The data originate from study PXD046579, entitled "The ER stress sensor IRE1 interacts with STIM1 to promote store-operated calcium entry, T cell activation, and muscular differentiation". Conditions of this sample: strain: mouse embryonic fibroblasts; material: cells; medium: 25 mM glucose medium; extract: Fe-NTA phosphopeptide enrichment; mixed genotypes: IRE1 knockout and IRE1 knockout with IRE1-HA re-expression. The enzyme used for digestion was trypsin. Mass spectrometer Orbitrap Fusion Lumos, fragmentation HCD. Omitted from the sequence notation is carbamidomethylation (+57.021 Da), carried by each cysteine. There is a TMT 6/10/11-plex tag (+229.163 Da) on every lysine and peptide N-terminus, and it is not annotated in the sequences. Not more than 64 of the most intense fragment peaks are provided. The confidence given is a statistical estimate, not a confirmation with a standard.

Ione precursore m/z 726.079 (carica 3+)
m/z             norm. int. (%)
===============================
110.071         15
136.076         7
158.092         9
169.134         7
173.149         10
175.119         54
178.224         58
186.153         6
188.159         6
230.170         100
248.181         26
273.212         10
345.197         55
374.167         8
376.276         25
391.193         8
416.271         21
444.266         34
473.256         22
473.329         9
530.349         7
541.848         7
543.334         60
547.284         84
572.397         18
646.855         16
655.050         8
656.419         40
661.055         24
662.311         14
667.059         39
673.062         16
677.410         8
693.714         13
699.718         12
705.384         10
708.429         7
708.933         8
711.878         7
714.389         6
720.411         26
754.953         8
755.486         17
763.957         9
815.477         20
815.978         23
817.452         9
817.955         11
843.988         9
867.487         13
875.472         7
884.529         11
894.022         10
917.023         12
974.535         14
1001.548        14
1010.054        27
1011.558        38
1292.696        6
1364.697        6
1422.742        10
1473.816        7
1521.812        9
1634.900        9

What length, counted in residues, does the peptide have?
The peptide has 16 residues.

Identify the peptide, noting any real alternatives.
DVVIVESSKVDGVSER
Confidence: 0.99

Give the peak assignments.
- y1-NH3, 158.092
- y1, 175.119
- intact tag, 230.170
- b1, 345.197
- y3-NH3, 374.167
- y3, 391.193
- a2, 416.271
- b2, 444.266
- b3, 543.334
- y5, 547.284
- y10²⁺, 646.855
- b4, 656.419
- y6, 662.311
- b9²⁺, 708.429
- b9²⁺ 13C, 708.933
- b5, 755.486
- b11²⁺, 815.477
- b11²⁺ 13C, 815.978
- y13²⁺, 817.452
- y13²⁺ 13C, 817.955
- b12²⁺, 843.988
- b6, 884.529
- y10, 1292.696